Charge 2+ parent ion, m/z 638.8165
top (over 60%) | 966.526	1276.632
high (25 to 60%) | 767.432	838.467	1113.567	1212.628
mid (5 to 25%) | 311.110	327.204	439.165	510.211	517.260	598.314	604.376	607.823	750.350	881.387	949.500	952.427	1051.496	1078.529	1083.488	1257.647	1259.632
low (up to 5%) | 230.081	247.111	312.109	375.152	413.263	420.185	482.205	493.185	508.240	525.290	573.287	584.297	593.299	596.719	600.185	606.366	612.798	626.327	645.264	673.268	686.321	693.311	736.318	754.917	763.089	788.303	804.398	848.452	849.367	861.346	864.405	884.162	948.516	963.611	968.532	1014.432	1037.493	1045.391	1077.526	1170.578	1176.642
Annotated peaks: {"247.111": "b2-CH4SO", "311.110": "b2", "439.165": "b3", "482.205": "a4", "493.185": "b4-NH3", "510.211": "b4", "604.376": "y6", "673.268": "b5", "767.432": "y7", "838.467": "y8", "861.346": "b7", "948.516": "y9-H2O", "949.500": "y9-NH3", "966.526": "y9", "1014.432": "b9-NH3", "1113.567": "y10", "1276.632": "p"}
Top candidate: YM(+15.99)QAYSTLGVK, probability 0.99
Mods: oxidation on M2; Elemental formula: C57H89N13O18S; Error: +1.2 ppm; Matched intensity: 58%; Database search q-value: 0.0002; Protein: Mitochondrial import inner membrane translocase subunit (AM587_10005682, W2M6H5); Location: 73-83; Organism: Phytophthora nicotianae; Order not fixed by the main ion series: S6-T7, L8-K11

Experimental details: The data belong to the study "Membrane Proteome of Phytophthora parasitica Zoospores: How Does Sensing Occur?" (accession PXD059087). Sampled organism(s): Phytophthora nicotianae. Sample conditions: material: zoospore flagella membrane fraction; time: zoospore stage; medium: V8 liquid medium, then 2% water agar for 7 days, zoospores released in water; extract: membrane-enriched (Mem-PER), SDS-PAGE gel band in-gel tryptic digest. Digest: trypsin. These spectra were measured on timsTOF Pro.